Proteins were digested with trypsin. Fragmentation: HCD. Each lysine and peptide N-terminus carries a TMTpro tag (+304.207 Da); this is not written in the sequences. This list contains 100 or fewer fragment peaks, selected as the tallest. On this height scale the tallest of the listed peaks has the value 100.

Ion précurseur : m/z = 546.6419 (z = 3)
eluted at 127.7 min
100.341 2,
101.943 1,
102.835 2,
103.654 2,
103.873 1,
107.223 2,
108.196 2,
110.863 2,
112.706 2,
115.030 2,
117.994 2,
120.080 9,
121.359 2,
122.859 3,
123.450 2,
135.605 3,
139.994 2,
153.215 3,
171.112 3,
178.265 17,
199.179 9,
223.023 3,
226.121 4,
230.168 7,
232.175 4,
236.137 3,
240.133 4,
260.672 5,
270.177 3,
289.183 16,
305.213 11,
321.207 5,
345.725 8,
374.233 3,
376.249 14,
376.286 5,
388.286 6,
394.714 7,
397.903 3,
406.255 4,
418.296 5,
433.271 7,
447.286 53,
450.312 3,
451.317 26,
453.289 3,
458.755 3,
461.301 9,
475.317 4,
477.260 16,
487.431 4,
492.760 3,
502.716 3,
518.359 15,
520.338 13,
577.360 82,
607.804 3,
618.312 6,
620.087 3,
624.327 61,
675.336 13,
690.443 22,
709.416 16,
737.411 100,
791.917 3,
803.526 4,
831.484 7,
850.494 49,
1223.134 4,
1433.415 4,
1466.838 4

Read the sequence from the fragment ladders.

Neutral precursor mass: 1636.904 Da, from m/z 546.6419 at charge 3+.

With water plus a proton (19.018) as the starting point, the y ladder from the C-terminus reads:
y1 451.317: +432.299 = K(+304.21)
y2 618.312: +166.995 = S(+79.97)
y3 675.336: +57.024 = G
Gap between the last y ion and the whole peptide (MH+): 962.58 = a gap, left open

The b-ion series, read from the N-terminus, with a start of 1.007 (one proton):
b2 477.260: +476.253 = perhaps D + G, after taking off the terminal +304.21 (order unknown)
b3 624.327: +147.067 = F
b4 737.411: +113.084 = L/I
b5 850.494: +113.083 = L/I

Between the cleavages of b 850.494 and y 675.336, by the precursor mass: 113.09 = L/I

Sequence with mass gaps: [gap 476.253]FLLLGS(+79.97)K. L stands for leucine or isoleucine, which have the same mass.

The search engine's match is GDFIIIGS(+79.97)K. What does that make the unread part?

(+304.21)-GD weighs 476.256, for the gap of 476.253.
Peptide mass: 1636.909 Da (calculated).

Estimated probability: 99%
Peak annotations: b4 (737.411), y3-H3PO4 (577.360), b3 (624.327), b5 (850.494), y1 (451.317), y4-H3PO4 (690.443), y3-H3PO4++ (289.183), a4 (709.416), b2 (477.260), y2-H3PO4 (520.338), y3 (675.336), whole tag (305.213), immonium F (120.080), y4-H3PO4++ (345.725), y4++ (394.714), y2 (618.312), y2-H3PO4++ (260.672), y5-H3PO4 (803.526), internal IG (171.112)